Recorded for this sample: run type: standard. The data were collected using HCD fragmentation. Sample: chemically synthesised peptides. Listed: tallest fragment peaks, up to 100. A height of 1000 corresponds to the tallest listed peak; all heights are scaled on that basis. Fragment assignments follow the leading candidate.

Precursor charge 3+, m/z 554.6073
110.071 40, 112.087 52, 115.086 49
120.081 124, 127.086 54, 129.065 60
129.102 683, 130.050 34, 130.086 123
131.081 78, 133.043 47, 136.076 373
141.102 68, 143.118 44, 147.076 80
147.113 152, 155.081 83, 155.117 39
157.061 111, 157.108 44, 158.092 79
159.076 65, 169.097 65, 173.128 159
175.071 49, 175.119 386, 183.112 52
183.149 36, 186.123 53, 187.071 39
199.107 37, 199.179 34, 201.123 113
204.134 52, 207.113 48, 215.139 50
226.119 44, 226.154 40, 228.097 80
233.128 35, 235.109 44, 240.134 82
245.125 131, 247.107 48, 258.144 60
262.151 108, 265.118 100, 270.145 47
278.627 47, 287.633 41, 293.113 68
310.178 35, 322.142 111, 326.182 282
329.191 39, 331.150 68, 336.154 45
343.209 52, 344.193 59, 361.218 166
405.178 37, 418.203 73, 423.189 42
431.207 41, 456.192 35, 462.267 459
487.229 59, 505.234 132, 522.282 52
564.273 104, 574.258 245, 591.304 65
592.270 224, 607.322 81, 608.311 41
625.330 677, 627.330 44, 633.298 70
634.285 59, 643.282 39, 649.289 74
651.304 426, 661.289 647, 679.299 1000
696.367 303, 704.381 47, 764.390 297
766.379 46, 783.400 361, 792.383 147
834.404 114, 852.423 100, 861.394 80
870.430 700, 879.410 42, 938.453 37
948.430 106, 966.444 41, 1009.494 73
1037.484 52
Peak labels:
  175.119 y1 +R
  262.151 y2 +S
  361.218 y3 +V
  462.267 y4 +T
  625.330 y5 +Y
  696.367 y6 +A
  783.400 y7 +S
  870.430 y8 +S
  418.203 b4
  505.234 b5 +S
  592.270 b6 +S
  679.299 b7 +S
  792.383 b8 +I
  879.410 b9 +S
  966.444 b10 +S
  1037.484 b11 +A
  651.304 b13²⁺ +YT
  157.108 y1-H2O
  158.092 y1-NH3
  245.125 y2-NH3
  343.209 y3-H2O
  344.193 y3-NH3
  607.322 y5-H2O
  766.379 y7-NH3
  852.423 y8-H2O
  487.229 b5-H2O
  574.258 b6-H2O
  287.633 b6-H2O²⁺
  661.289 b7-H2O
  331.150 b7-H2O²⁺
  431.207 b9-H2O²⁺
  948.430 b10-H2O
  564.273 a6
  764.390 a8
  938.453 a10
  1009.494 a11
  131.081 internal-SA-CO
  147.076 internal-SS-CO
  157.061 internal-SS-H2O
  159.076 internal-SA
  173.128 internal-SI-CO
  175.071 internal-SS
  183.112 internal-SI-H2O
  201.123 internal-SI
  207.113 internal-AY-CO
  235.109 internal-AY
  247.107 internal-YT-H2O
  265.118 internal-YT
  322.142 internal-SAY
  336.154 internal-AYT
  423.189 internal-SAYT
  112.087 imm(R-NH3)
  136.076 imm(Y)
Top candidate: RSSSSSSISSAYTVSR
ID confidence: near certain
Next best: none in contention
Molecular formula: C66H112N22O28
Calculated mass: 1660.8016 Da
Mass error: -0.9 ppm
Share of listed intensity explained: 72%
Cleavages seen: 12 of 15